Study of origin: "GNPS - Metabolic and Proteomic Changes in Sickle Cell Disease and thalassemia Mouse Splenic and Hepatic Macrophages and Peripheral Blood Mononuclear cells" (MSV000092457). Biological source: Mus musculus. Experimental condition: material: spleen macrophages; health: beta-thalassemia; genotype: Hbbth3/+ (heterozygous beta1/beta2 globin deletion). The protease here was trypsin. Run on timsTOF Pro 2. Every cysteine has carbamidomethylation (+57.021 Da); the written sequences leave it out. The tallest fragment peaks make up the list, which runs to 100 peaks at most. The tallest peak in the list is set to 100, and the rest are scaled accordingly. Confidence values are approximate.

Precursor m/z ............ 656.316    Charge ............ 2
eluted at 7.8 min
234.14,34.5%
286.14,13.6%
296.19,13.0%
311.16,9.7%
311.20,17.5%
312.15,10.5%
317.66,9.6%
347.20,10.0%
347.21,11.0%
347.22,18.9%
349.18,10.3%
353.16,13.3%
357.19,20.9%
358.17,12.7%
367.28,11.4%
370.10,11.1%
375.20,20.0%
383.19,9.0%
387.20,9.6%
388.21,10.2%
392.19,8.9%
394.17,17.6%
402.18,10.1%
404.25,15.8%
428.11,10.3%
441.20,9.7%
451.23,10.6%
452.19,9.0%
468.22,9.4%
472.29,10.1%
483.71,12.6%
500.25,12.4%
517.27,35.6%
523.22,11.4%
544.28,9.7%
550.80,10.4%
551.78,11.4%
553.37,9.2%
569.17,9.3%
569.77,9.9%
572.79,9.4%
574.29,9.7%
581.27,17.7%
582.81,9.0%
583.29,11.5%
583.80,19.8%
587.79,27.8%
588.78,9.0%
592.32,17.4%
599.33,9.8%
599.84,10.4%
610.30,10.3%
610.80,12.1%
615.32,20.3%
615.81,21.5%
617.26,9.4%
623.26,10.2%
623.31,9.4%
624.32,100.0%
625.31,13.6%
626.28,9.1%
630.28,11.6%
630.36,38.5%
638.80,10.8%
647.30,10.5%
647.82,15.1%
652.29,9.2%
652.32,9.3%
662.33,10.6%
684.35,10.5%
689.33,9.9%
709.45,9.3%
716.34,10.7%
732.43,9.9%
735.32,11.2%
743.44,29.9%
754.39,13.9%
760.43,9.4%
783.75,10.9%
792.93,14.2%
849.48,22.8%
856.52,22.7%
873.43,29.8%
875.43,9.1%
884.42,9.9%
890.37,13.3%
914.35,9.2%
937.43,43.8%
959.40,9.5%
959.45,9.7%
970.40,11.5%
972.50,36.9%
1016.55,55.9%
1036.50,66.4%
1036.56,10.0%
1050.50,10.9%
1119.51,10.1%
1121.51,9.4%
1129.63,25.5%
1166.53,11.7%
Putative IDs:
* M[+15.9949]KVEM[+15.9949]EQGLSK [0.99]
Mods: oxidation on M1 and oxidation on M5; Matched intensity: 29%; Bonds covered: 6 of 10; Protein: Hexokinase-2 (Hk2, O08528); Species: Mus musculus; Neutral mass: 1310.617 Da; Order not fixed by the main ion series: E4-Q7, S10-K11
Peak assignments:
234.14  y_2
347.21  a_3
347.22  y_3
357.19  b_3-H2O
375.20  b_3
404.25  y_4
550.80  y_10-CH4SO^2+
574.29  y_10-NH3^2+
582.81  y_10^2+
624.32  precursor-CH4SO^2+
647.82  precursor-NH3^2+
873.43  y_8-CH4SO
890.37  b_7-H2O
937.43  y_8
972.50  y_9-CH4SO
1036.50  y_9